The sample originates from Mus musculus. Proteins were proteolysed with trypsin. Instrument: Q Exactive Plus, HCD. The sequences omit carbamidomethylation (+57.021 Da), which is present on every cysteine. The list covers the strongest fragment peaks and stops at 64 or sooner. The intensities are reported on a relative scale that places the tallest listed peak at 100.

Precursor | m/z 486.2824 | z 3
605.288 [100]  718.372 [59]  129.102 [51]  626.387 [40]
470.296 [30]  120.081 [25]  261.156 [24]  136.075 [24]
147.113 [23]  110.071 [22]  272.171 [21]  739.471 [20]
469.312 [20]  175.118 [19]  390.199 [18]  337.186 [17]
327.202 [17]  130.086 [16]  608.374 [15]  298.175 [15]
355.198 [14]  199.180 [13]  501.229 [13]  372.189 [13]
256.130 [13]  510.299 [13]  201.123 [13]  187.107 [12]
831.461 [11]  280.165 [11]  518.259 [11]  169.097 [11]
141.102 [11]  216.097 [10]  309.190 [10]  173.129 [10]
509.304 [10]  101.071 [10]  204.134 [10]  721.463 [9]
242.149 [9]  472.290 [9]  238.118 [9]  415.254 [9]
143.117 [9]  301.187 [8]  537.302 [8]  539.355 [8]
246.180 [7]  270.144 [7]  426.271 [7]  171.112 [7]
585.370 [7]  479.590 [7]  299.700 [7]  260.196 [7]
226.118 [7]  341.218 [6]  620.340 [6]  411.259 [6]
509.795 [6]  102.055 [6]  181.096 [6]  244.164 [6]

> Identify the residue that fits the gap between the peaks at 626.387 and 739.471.
Between the peaks lies a gap of 113.084, matching leucine or isoleucine (L/I), for which the residue mass is 113.084.

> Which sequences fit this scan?
* VTKPTVIISQEGGK (confidence 99%)

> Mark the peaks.
  101.071 Imm-Q
  102.055 Imm-E
  129.102 y1-18
  130.086 y1-17
  147.113 y1
  173.129 a2
  187.107 y2-17
  201.123 b2
  204.134 y2
  216.097 int(SQ)
  261.156 y3
  280.165 int(PTV-18)
  298.175 int(PTV)
  309.190 int(TKP-18)
  327.202 int(TKP)
  372.189 y4-18
  390.199 y4
  411.259 int(PTVI)
  426.271 b4
  470.296 b9^2+
  501.229 y5-17
  509.304 b5-18
  518.259 y5
  605.288 y6
  608.374 b6-18
  626.387 b6
  718.372 y7
  721.463 b7-18
  739.471 b7
  831.461 y8